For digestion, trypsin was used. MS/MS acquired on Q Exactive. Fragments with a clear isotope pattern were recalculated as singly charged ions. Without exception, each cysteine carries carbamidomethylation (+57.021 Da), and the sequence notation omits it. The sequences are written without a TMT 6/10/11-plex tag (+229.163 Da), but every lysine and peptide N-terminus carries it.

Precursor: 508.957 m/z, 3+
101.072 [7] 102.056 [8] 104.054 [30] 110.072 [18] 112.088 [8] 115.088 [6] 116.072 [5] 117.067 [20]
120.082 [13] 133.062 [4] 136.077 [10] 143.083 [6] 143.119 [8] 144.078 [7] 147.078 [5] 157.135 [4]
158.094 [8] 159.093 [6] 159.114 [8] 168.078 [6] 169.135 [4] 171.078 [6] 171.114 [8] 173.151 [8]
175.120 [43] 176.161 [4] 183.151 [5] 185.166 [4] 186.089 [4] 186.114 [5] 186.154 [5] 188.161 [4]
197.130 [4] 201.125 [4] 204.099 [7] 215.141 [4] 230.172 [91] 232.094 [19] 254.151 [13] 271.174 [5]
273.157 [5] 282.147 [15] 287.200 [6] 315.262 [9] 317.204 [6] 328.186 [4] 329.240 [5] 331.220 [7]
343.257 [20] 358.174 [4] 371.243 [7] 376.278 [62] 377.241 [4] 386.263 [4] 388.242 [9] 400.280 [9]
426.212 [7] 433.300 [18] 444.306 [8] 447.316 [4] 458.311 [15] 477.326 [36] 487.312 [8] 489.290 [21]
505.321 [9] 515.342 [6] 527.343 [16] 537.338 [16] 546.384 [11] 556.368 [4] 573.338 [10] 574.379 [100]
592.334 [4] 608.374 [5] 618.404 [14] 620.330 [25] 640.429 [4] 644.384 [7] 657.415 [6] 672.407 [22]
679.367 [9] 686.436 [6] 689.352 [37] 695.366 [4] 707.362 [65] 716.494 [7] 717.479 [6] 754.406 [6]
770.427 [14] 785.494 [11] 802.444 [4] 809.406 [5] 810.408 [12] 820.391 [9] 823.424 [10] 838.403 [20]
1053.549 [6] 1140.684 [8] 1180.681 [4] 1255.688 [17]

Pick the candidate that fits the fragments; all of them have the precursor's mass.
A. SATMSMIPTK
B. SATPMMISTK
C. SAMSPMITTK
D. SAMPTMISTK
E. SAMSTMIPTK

Answer: A
Series b and y, matched ions: 9 for A, 5 for B, 4 for C, 4 for D and 7 for E.

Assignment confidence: 0.99
Fragment ions:
ion	m/z
y1	376.278
y2	477.326
y3	574.379
b1	317.204
b2	388.242
b3	489.290
b4	620.330
b5	707.362
b6	838.403
y3-H2O	556.368
b5-H2O	689.352
b6-H2O	820.391
a4	592.334
a5	679.367
a6	810.408
M immonium	104.054
tag ion	230.172